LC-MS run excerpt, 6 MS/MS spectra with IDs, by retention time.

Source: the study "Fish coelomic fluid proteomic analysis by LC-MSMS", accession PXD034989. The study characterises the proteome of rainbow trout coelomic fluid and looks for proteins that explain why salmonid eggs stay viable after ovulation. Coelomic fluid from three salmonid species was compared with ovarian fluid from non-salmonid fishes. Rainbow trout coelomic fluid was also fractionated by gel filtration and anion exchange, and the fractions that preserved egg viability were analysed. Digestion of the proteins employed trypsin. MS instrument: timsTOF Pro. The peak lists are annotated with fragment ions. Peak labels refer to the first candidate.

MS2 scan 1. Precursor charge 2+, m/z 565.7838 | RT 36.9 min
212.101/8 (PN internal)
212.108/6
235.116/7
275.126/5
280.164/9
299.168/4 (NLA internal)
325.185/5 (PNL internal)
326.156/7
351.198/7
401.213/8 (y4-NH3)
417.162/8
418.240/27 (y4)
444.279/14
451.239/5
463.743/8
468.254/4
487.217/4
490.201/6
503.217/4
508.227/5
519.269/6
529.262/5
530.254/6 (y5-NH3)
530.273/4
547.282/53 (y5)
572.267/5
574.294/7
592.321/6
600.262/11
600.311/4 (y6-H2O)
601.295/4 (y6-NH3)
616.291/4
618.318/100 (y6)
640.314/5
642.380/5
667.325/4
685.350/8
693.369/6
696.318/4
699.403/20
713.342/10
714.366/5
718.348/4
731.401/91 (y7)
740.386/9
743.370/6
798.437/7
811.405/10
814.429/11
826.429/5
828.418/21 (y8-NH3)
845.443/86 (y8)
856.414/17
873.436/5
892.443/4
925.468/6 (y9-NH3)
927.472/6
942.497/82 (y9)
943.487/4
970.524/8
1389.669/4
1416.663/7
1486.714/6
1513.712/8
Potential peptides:
* GMPNLAESGVR: 99%
Mods: none | Calculated monoisotopic mass: 1129.5550 Da | Backbone bonds with an ion: 6 of 10

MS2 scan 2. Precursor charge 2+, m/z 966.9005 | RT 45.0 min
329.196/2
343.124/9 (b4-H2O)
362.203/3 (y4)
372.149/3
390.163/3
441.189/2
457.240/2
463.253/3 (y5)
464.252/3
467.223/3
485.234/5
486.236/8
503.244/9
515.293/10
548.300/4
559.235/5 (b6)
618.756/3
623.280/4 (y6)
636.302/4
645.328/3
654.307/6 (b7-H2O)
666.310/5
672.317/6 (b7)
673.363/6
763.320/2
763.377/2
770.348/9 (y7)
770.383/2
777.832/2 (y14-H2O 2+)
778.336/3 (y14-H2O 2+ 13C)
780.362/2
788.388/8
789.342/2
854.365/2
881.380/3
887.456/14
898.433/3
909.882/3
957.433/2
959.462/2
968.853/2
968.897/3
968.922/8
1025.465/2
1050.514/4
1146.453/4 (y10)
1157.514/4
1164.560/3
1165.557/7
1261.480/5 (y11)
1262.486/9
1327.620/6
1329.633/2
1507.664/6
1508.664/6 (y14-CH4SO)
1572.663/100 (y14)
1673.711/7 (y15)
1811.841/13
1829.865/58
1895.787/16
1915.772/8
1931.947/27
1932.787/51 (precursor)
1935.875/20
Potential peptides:
* DGSTPTIDDNM(ox)FC(cam)TGASK: 99%
Mods: oxidation on M11 and carbamidomethylation on C13 | Calculated monoisotopic mass: 1931.7877 Da | Backbone bonds with an ion: 9 of 17

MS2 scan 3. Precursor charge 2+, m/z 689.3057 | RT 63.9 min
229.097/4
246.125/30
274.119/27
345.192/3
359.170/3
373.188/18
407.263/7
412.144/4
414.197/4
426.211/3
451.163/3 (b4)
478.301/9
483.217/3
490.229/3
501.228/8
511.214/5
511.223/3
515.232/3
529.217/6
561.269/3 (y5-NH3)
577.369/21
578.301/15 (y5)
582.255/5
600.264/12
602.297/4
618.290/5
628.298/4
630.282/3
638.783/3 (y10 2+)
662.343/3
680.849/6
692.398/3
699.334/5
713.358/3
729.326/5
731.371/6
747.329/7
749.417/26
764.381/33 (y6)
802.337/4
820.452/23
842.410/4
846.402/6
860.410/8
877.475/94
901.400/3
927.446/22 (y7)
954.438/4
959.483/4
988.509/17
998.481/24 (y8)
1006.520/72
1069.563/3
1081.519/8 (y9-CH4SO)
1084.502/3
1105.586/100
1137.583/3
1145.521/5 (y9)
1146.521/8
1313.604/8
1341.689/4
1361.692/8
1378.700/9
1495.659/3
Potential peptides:
* TMM(ox)AYWANFAR: 90%
Mods: oxidation on M3 | Calculated monoisotopic mass: 1376.6006 Da | Backbone bonds with an ion: 6 of 10
Probably mixed in: C(cam)LVEGAGDVAFIK, 2+, precursor 689.86. Ions: 274.119 = b2, 373.188 = b3, 407.263 = y3, 478.301 = y4, 577.369 = y5, 692.398 = y6, 749.417 = y7, 802.337 = b8, 820.452 = y8, 877.475 = y9, 901.400 = b9, 1006.520 = y10, 1105.586 = y11

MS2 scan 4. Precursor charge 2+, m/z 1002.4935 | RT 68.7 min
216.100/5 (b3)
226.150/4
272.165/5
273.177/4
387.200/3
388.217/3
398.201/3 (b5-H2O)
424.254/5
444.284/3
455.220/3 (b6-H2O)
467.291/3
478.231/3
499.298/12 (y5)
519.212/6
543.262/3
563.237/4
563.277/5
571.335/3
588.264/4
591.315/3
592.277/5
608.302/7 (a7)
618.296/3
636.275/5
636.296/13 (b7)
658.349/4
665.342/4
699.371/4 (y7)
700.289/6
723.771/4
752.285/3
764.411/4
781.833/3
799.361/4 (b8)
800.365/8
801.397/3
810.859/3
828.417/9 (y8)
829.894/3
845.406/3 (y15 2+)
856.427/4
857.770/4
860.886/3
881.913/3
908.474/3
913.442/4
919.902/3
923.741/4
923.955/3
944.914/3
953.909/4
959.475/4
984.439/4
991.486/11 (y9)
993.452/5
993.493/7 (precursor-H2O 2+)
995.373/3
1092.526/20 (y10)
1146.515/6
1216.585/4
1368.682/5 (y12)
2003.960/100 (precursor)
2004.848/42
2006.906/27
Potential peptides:
* SAGVTGYYITYEEAGGIPR: 99%
Mods: none | Calculated monoisotopic mass: 2002.9636 Da | Backbone bonds with an ion: 9 of 18

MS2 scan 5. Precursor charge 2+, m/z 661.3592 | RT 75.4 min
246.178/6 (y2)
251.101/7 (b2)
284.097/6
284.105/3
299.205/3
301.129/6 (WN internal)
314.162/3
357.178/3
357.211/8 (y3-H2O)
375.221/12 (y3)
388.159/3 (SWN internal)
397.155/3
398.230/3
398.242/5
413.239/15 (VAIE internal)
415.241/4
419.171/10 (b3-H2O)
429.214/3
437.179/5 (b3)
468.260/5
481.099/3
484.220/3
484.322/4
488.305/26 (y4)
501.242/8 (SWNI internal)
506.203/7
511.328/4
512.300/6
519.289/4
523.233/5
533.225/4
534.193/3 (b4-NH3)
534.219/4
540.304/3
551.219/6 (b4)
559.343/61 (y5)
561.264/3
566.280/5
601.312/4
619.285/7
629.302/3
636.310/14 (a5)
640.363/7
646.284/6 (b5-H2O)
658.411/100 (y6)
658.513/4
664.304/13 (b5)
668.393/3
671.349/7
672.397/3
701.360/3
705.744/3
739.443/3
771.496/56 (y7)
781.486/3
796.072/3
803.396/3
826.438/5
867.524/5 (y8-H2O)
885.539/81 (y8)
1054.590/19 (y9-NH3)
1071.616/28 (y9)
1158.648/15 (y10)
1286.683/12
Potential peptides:
* YSWNIVAIEVK: 99%
Mods: none | Calculated monoisotopic mass: 1320.7078 Da | Backbone bonds with an ion: 9 of 10

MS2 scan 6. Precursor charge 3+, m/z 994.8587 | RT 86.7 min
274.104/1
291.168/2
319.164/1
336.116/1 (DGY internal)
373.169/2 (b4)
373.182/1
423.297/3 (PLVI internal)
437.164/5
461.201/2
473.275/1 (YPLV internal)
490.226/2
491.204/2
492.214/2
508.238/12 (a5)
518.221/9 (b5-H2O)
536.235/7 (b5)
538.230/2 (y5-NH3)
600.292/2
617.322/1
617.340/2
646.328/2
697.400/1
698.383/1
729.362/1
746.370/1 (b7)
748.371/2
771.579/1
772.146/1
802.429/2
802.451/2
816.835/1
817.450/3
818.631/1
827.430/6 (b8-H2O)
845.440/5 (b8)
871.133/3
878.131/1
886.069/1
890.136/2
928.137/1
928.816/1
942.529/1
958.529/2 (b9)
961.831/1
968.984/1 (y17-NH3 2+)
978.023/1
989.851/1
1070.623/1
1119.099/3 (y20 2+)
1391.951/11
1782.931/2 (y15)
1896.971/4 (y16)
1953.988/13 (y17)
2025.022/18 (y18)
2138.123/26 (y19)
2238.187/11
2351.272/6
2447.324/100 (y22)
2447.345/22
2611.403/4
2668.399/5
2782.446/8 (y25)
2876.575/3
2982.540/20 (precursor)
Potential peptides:
* TVDGYPLVIAGNYNIPFLLNRPGEGHR: 90%
Mods: none | Calculated monoisotopic mass: 2981.5512 Da | Backbone bonds with an ion: 9 of 26